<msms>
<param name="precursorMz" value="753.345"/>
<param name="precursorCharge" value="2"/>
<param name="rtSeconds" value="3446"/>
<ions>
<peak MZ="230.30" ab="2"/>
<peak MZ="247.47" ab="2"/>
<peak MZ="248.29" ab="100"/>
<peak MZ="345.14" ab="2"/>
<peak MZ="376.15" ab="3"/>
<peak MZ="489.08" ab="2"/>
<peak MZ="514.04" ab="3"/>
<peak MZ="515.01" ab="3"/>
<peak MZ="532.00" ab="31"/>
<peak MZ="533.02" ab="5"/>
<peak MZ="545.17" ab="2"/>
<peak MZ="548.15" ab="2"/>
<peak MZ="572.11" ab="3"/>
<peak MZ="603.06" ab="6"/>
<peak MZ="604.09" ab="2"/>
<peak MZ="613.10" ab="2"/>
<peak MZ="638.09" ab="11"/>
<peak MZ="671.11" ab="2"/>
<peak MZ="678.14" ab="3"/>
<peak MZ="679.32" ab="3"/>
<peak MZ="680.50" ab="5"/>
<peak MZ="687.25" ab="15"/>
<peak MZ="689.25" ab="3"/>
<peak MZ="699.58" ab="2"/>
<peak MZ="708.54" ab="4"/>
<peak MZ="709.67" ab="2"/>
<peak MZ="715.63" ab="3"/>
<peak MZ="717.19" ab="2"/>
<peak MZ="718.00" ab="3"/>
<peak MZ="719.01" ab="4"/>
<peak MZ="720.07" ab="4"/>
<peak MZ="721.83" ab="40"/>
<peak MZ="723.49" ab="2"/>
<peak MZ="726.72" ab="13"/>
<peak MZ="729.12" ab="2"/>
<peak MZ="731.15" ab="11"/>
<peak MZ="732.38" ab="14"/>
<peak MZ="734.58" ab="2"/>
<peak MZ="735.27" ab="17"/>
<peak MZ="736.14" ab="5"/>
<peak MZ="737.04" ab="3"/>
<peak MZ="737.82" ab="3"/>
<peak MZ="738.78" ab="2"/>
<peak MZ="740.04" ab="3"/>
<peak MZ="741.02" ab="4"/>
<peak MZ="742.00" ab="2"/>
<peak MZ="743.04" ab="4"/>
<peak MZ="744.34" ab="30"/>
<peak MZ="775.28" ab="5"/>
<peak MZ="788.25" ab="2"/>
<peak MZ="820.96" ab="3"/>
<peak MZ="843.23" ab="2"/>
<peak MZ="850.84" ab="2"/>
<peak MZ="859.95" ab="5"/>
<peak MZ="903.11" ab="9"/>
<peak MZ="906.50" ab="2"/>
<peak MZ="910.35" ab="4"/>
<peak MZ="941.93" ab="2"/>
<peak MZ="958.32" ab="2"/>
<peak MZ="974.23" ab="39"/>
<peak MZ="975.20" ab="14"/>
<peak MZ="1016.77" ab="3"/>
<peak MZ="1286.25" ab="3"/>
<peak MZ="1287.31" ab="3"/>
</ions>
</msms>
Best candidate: (tmt)-NSGGWGDAPSQSN
Match confidence: high
Mods: a TMT 6/10/11-plex tag on the N-terminus
Chemical formula: C59[13C]4H93N18[15N]O24
Calculated monoisotopic mass: 1504.6745 Da
Share of listed intensity explained: 32%
Cleavages seen: 4 of 12
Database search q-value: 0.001
Termini: one end was not made by the enzyme
What each peak is: 532.00 y5 | 603.06 y6 +A | 731.15 b5 | 788.25 b6 +G | 903.11 b7 +D | 974.23 b8 +A | 514.04 y5-H2O | 515.01 y5-NH3 | 744.34 parent-H2O(2+) | 533.02 y5 isotope | 604.09 y6 isotope | 975.20 b8 isotope

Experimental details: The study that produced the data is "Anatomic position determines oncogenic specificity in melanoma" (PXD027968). Organism(s): Homo sapiens. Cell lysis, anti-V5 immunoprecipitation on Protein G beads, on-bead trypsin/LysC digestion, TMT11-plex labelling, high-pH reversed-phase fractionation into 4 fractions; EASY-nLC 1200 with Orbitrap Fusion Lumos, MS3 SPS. The sample: strain: WM3918; material: melanoma cells; genotype: CRKL overexpression; extract: anti-V5 immunoprecipitation; multiplexed groups: V5-tagged CRKL bait (6 replicates) and untagged CRKL control (5 replicates). Proteins were digested with trypsin. Setup: Orbitrap Fusion Lumos, CID. Low-resolution MS/MS; allow 0.5 m/z on fragment masses.